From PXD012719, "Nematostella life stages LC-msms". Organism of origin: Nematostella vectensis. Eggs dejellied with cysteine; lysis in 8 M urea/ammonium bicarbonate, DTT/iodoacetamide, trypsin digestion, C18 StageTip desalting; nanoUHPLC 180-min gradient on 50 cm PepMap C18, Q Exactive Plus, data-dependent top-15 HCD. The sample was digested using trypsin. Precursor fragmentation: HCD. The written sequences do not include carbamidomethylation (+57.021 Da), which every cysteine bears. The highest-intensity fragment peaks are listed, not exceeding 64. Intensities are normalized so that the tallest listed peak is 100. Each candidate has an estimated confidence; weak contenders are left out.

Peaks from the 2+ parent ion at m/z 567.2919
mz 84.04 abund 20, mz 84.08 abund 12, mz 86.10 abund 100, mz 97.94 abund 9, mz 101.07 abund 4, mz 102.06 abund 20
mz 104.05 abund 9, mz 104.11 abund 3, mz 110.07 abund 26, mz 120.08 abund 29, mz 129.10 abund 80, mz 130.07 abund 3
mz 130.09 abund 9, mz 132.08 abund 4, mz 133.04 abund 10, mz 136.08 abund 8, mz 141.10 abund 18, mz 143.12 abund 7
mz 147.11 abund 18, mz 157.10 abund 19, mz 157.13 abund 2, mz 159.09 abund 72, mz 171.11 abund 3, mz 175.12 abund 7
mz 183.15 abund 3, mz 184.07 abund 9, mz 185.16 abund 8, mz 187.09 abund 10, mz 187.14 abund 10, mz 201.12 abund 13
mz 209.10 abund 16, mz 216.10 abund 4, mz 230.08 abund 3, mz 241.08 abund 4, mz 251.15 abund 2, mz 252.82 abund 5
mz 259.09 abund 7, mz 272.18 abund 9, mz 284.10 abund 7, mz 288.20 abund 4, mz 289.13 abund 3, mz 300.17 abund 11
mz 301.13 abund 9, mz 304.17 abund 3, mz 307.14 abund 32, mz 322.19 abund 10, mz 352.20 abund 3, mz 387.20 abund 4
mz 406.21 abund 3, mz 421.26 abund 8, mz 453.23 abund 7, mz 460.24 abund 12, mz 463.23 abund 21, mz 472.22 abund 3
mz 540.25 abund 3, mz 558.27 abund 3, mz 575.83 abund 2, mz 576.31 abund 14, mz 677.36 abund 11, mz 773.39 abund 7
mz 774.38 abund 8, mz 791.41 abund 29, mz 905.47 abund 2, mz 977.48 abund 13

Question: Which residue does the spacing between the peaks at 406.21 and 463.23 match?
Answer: A residue mass of 57.02, that of glycine (G), matches the observed gap of 57.02.

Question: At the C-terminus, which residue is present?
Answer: K, lysine.

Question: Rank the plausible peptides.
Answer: (+43.01)-LWNTLGVCK
Confidence in the match: highly likely

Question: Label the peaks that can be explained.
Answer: 147.11 y1 | 307.14 y2 | 406.21 y3 | 463.23 y4 | 576.31 y5 | 677.36 y6 | 791.41 y7 | 977.48 y8 | 157.10 b1 | 558.27 b4 | 130.09 y1-NH3 | 289.13 y2-H2O | 773.39 y7-H2O | 774.38 y7-NH3 | 387.20 y7-H2O 2+ | 540.25 b4-H2O | 129.10 a1 | 143.12 LG-CO internal | 171.11 LG internal | 216.10 NT internal | 301.13 WN internal | 84.08 immonium K-NH3 | 86.10 immonium L/I | 133.04 immonium C(cam) | 159.09 immonium W